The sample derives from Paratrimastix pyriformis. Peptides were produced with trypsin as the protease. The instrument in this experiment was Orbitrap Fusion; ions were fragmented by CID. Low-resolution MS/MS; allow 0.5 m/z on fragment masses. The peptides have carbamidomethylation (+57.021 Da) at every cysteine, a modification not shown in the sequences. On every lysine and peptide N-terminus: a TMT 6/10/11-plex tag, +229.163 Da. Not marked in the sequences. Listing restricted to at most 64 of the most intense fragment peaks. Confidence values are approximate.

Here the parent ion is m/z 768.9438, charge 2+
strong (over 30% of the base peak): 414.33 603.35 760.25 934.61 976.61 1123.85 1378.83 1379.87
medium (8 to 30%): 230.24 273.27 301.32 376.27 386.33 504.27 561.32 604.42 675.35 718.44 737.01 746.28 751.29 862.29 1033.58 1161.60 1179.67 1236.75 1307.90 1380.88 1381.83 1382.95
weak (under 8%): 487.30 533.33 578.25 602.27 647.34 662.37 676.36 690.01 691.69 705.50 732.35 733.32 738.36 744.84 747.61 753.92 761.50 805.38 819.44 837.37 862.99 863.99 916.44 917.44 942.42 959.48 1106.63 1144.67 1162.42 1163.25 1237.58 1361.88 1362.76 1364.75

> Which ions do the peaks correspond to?
934.61 b7, 760.25 precursor-H2O++, 603.35 y3, 1123.85 y8, 414.33 b2, 976.61 y7, 301.32 b1, 561.32 b3, 376.27 y1, 1236.75 y9, 675.35 b4, 862.29 y6, 1161.60 b9, 504.27 y2, 1033.58 b8, 273.27 a1, 386.33 a2, 604.42 y3 13C, 718.44 y4, 732.35 b5, 819.44 b6, 959.48 y7-NH3, 805.38 y5, 533.33 a3, 1144.67 b9-NH3, 917.44 b7-NH3, 487.30 y2-NH3, 733.32 b5 13C, 1106.63 y8-NH3, 1162.42 b9 13C, 1237.58 y9 13C, 676.36 b4 13C, 647.34 a4, 916.44 b7-H2O

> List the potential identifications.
{"AIFNGSDVQK": "99%"}

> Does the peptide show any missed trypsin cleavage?
Zero missed sites.

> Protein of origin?
Calponin-homology (CH) domain-containing protein (PAPYR_2398, A0ABQ8UUW7), residues 105 to 114.

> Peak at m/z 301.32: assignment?
Ion b1 is the peak at m/z 301.32: the first residue (A), charge 1+.